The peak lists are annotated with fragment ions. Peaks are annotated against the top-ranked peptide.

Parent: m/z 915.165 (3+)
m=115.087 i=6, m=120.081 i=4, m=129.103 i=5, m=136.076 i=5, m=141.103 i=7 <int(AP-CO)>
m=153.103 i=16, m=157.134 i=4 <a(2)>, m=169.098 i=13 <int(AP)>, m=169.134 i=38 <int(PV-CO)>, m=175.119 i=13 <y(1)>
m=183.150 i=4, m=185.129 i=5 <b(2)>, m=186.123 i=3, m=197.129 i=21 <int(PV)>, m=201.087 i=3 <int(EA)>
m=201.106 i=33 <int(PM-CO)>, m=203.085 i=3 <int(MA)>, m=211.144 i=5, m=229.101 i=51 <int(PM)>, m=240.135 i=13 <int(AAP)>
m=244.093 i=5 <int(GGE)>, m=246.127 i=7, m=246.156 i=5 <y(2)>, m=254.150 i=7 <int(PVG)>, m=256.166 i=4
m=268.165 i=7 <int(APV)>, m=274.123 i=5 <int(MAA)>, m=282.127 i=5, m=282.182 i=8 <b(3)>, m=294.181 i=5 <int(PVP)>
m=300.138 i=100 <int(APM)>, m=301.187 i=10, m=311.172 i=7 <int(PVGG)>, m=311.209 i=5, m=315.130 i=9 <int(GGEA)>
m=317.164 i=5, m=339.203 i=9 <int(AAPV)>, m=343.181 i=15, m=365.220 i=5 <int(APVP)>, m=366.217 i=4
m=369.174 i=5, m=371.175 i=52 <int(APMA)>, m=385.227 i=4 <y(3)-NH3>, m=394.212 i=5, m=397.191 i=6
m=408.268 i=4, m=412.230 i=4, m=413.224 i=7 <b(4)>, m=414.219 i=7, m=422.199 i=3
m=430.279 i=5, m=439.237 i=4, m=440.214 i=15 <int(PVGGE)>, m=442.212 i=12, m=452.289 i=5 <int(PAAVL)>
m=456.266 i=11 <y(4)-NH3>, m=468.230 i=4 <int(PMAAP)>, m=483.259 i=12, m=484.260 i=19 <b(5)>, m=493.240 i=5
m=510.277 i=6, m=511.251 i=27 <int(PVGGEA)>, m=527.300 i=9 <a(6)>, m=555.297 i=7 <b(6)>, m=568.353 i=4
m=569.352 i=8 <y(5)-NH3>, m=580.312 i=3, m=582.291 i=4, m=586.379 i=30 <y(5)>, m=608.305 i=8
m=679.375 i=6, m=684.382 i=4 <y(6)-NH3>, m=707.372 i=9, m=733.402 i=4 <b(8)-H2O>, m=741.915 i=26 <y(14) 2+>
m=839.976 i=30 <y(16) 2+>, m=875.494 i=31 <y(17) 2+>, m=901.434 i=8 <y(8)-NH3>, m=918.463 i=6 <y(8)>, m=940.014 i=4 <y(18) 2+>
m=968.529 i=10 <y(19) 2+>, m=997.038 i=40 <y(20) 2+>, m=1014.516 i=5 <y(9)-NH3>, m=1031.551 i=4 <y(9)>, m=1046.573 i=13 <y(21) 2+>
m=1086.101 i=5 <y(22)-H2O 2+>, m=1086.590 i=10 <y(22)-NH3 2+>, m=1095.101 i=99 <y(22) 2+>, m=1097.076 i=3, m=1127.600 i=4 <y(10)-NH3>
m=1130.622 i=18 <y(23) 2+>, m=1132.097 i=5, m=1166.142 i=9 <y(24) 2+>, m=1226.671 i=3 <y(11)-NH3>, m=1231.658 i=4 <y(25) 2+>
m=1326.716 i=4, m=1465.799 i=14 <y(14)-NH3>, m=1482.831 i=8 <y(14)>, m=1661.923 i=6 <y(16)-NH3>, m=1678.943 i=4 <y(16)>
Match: LAPMAAPVGGEAPVPAAVLLGC[+57.0215]DIARAR
How sure: very strong, 99%
PTMs: carbamidomethylation on C22; Molecular formula: C120H203N35O34S2; Theoretical neutral mass: 2742.4673 Da; Share of listed intensity explained: 80%; Bond coverage: 17 of 27

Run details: Conditions of this sample: run type: standard. Peptide fragmentation: HCD. Source: synthetic peptides.